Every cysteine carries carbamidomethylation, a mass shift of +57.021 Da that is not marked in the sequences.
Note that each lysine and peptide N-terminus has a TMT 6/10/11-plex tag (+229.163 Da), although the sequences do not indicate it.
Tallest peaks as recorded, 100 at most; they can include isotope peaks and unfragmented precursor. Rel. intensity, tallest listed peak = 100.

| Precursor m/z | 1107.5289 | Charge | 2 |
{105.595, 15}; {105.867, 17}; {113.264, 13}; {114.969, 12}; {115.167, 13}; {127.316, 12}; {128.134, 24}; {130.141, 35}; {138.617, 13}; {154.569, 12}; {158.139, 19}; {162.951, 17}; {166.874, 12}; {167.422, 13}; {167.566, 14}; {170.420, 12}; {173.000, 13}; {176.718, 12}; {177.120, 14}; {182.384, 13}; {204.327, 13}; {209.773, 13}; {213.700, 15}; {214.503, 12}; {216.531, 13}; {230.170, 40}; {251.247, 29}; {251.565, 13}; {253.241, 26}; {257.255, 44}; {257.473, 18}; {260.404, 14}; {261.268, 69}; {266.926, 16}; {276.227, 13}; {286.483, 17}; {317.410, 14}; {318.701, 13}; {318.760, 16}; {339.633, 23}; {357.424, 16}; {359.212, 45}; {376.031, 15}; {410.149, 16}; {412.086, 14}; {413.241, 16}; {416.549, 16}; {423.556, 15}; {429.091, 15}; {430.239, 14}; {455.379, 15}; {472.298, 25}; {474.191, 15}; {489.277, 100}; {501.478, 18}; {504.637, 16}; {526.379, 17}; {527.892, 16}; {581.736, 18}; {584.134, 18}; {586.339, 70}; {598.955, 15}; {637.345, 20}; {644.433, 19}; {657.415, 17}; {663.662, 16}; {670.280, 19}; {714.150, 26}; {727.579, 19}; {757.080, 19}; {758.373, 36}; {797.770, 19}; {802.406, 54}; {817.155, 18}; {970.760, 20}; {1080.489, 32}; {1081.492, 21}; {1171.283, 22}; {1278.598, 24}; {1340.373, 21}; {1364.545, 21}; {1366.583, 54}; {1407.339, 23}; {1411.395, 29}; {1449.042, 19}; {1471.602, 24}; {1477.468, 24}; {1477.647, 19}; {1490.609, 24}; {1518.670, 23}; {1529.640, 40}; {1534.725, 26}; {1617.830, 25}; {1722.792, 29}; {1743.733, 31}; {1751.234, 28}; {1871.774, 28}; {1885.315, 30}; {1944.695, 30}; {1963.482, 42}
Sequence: EINVYGNDYDTPDGTGVR (confidence 0.70); or ELNVYGNDYDTPDGTGVR (confidence 0.20)
These differ only by I and L, which have the same mass.
Fragment assignments (best match):
128.134 → tag reporter
130.141 → tag reporter
230.170 → intact tag
359.212 → b1
472.298 → b2
489.277 → y5
586.339 → b3
802.406 → y8
1080.489 → y10
1081.492 → y10 isotope
1366.583 → y13
1529.640 → y14

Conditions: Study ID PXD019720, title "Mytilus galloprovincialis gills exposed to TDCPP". The sample was sourced from Mytilus galloprovincialis. Recorded for this sample: run type: fraction series; material: gills; mixed conditions: control, solvent control (acetone) and TDCPP 10 µg/L at 7 and 28 days; extract: high pH reversed-phase peptide fraction; fraction: fraction 1. enzyme=trypsin. Run on LTQ Orbitrap Elite.